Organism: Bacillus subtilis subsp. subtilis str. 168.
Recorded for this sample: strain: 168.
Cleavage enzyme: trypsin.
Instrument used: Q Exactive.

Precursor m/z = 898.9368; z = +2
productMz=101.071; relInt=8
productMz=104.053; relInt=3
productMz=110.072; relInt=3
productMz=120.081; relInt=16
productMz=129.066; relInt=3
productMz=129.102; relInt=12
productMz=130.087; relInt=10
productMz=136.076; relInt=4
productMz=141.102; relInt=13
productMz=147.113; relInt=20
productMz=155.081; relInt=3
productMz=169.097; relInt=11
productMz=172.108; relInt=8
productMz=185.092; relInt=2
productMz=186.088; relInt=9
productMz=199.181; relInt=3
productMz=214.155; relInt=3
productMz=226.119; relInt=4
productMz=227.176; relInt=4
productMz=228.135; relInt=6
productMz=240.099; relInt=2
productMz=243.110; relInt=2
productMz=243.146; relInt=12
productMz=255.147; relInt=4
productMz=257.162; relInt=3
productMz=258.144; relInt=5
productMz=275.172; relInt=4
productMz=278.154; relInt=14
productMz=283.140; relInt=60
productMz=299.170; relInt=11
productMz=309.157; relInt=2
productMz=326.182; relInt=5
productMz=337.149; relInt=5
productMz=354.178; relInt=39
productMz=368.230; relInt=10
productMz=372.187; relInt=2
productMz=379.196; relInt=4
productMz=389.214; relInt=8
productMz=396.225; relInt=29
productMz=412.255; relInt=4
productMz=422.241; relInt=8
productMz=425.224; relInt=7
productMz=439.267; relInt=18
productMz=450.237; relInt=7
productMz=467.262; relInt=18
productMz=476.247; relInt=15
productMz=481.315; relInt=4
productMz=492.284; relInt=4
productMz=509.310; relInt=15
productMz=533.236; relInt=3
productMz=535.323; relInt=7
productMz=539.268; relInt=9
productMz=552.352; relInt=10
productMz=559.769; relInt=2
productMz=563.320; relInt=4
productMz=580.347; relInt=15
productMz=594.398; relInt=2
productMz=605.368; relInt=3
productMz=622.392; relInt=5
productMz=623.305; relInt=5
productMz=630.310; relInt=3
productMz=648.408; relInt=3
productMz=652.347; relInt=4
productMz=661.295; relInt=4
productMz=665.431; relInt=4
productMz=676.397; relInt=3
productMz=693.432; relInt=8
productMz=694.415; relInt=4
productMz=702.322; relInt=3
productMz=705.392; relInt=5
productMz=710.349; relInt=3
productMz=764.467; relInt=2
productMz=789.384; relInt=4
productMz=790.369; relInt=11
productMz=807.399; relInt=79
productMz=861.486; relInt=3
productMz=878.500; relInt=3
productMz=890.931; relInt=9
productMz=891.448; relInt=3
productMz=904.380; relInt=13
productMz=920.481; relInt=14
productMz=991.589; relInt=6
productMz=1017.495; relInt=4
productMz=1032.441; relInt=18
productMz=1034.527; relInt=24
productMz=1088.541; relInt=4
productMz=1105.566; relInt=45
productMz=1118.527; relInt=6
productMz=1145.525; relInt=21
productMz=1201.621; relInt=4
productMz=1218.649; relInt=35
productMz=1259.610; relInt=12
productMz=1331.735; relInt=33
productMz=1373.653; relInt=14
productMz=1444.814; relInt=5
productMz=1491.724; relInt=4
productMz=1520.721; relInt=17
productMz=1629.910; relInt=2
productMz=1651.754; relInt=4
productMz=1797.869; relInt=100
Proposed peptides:
1. REETWSDQILNFMK	90%
Modifications: none
Calculated monoisotopic mass: 1795.8563 Da
Precursor error: +1.5 ppm
Matched intensity: 15%
Bonds covered: 8 of 13
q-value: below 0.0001
Protein: FMN reductase (NADPH) (nfrA1, P39605)
Residues: 217-230
Species: Bacillus subtilis
Order not fixed by the main ion series: R1-W5, S6-D7
Explained peaks: 1145.53 -> b9; 147.11 -> y1; 1032.44 -> b8; 120.08 -> Imm-F; 278.15 -> y2; 904.38 -> b7; 129.10 -> y1-H2O; 130.09 -> y1-NH3; 539.27 -> y4; 101.07 -> Imm-Q; 425.22 -> y3; 652.35 -> y5; 104.05 -> Imm-M; 702.32 -> b5